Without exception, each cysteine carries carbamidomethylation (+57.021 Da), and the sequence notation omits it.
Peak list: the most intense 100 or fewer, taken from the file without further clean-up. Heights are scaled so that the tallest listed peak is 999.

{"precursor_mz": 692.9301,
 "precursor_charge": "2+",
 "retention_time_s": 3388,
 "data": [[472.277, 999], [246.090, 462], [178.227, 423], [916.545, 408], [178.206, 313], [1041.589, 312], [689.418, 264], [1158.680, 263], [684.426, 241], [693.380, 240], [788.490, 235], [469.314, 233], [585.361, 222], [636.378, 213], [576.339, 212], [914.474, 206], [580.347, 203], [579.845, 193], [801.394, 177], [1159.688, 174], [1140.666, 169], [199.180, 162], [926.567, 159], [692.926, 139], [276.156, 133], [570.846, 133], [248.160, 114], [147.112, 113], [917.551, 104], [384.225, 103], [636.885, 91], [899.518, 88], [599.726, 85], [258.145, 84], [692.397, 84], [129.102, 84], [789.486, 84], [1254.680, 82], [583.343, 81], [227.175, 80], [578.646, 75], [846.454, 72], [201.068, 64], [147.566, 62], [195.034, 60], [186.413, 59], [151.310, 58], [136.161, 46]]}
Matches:
- ILK(gg)QVISLQTK - secure, 99%
PTMs: a diglycine remnant of ubiquitin on K3
Calculated mass: 1383.8449 Da
Precursor error: +0.5 ppm
Matched intensity: 50%
Bonds covered: 7 of 10
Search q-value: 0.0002
Residues the ladder does not order: S7-Q9
Identified fragments: y_4-NH3 (472.277), y_8 (916.545), y_6 (689.418), y_9 (1158.680), y_7 (788.490), b_3 (469.314), y_5 (576.339), b_4-NH3 (580.347), y_9++ (579.845), y_9 iso1 (1159.688), y_9-H2O (1140.666), a_2 (199.180), precursor++ (692.926), y_2 (248.160), y_1 (147.112), y_8 iso1 (917.551), y_8-NH3 (899.518), y_1-H2O (129.102), y_7 iso1 (789.486), b_2 (227.175)

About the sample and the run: This one is from Homo sapiens. The sample: strain: HEK293T; material: cells; genotype: mysterin RING finger and ATPase mutant (H4014N/K2426A/K2775A) overexpression; extract: K-ε-GG ubiquitin remnant peptide enrichment. Protease for the digest: trypsin. Peptides were fragmented with HCD and the spectra were recorded on Orbitrap Fusion Lumos.